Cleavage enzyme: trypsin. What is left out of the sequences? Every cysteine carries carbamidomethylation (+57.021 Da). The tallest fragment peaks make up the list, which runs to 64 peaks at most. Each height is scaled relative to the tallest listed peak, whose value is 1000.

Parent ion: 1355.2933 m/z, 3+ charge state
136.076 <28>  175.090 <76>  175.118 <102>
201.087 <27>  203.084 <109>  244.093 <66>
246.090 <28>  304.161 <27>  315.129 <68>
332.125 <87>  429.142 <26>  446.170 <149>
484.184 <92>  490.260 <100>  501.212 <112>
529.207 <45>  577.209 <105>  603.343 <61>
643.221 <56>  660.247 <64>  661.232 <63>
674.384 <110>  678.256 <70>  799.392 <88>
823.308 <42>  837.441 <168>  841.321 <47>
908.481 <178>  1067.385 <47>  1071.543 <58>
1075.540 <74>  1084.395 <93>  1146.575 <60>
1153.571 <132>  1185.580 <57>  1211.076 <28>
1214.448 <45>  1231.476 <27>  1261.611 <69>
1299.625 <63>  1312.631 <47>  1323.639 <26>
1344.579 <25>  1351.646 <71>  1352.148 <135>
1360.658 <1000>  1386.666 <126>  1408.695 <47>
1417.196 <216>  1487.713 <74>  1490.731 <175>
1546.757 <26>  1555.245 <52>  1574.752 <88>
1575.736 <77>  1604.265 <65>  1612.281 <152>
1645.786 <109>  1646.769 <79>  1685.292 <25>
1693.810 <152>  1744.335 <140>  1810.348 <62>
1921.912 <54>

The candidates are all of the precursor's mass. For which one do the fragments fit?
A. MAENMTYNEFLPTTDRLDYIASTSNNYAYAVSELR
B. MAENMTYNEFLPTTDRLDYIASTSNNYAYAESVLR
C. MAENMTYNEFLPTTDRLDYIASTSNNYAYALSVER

Candidate C: MAENMTYNEFLPTTDRLDYIASTSNNYAYALSVER. Matched b and y fragment ions: 33 for A, 33 for B and 35 for C.

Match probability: 99%
Fragment assignments:
| m/z | ion |
|---|---|
| 136.08 | imm. Y |
| 175.09 | a(2) |
| 175.12 | y(1) |
| 201.09 | internal AE |
| 203.08 | b(2) |
| 244.09 | internal EN |
| 246.09 | internal NM |
| 304.16 | y(2) |
| 315.13 | internal AEN |
| 332.13 | b(3) |
| 429.14 | b(4)-NH3 |
| 446.17 | b(4) |
| 490.26 | y(4) |
| 577.21 | b(5) |
| 603.34 | y(5) |
| 660.25 | b(6)-H2O |
| 661.23 | b(6)-NH3 |
| 674.38 | y(6) |
| 678.26 | b(6) |
| 823.31 | b(7)-H2O |
| 837.44 | y(7) |
| 841.32 | b(7) |
| 908.48 | y(8) |
| 1067.39 | b(9)-NH3 |
| 1071.54 | y(9) |
| 1075.54 | y(19)^2 |
| 1084.40 | b(9) |
| 1153.57 | y(20)^2 |
| 1185.58 | y(10) |
| 1211.08 | y(21)^2 |
| 1214.45 | b(10)-NH3 |
| 1231.48 | b(10) |
| 1261.61 | y(22)^2 |
| 1299.63 | y(11) |
| 1344.58 | b(11) |
| 1351.65 | y(24)-H2O^2 |
| 1352.15 | y(24)-NH3^2 |
| 1360.66 | y(24)^2 |
| 1386.67 | y(12) |
| 1408.70 | y(25)-NH3^2 |
| 1417.20 | y(25)^2 |
| 1487.71 | y(13) |
| 1490.73 | y(26)^2 |
| 1546.76 | y(27)-NH3^2 |
| 1555.25 | y(27)^2 |
| 1574.75 | y(14) |
| 1612.28 | y(28)^2 |
| 1645.79 | y(15) |
| 1685.29 | y(29)-NH3^2 |
| 1693.81 | y(29)^2 |
| 1744.34 | y(30)^2 |
| 1921.91 | y(17) |